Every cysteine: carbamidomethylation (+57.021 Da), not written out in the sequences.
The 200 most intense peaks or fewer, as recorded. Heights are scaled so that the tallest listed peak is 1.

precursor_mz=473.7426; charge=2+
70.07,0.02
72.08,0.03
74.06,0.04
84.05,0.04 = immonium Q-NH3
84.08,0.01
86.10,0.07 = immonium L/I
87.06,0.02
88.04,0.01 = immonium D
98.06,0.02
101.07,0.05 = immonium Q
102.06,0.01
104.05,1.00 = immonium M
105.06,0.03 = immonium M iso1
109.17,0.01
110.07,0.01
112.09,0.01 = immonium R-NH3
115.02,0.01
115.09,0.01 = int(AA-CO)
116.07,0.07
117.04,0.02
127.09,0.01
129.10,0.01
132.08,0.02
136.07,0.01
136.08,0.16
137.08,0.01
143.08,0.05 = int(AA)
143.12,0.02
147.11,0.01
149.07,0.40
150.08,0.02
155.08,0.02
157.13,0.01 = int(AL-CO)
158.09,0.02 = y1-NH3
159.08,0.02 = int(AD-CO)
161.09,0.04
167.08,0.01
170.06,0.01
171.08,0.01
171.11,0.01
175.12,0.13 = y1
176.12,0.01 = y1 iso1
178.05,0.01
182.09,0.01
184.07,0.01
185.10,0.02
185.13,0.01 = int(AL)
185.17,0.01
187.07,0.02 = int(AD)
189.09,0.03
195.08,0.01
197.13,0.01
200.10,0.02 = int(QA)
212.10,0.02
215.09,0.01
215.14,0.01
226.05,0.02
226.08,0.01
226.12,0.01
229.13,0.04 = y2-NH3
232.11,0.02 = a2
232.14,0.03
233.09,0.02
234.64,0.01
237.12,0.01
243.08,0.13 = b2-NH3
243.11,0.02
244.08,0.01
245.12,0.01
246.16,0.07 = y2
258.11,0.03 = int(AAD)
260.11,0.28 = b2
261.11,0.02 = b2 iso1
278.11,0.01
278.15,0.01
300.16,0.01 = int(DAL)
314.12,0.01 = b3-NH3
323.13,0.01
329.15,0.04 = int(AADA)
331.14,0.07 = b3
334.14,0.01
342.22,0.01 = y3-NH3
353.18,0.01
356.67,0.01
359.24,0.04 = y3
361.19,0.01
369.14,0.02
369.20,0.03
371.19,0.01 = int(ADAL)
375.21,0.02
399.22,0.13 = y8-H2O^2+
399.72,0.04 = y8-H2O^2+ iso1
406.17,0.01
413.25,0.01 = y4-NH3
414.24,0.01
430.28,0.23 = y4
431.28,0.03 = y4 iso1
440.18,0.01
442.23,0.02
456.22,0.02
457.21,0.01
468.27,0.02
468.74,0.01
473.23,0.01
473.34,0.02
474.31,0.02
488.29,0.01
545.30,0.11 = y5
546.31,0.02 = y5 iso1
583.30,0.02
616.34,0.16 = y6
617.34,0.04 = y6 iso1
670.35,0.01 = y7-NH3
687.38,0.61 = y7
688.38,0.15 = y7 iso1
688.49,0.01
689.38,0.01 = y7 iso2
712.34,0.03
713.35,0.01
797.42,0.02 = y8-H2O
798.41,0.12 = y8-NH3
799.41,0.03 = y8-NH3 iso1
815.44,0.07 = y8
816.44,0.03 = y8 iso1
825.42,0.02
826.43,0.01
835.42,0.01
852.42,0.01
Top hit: MQAADALAR
Posterior probability: 0.99
Next best: none close
Chemical formula: C38H67N13O13S; Monoisotopic mass: 945.4702 Da; Error: +0.5 ppm; Backbone bonds with an ion: 8 of 8; Species: Myxococcus xanthus; Observed mass: 945.471 Da

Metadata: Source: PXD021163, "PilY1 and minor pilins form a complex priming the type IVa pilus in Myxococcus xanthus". The sample under study is from Myxococcus xanthus DK 1622. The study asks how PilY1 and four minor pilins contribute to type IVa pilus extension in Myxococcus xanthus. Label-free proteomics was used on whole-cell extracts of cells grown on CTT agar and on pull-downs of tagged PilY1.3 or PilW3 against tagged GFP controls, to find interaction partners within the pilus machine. Recorded for this sample: strain: DK1622 derivative. The protease used was trypsin. Analysis was carried out on Q Exactive.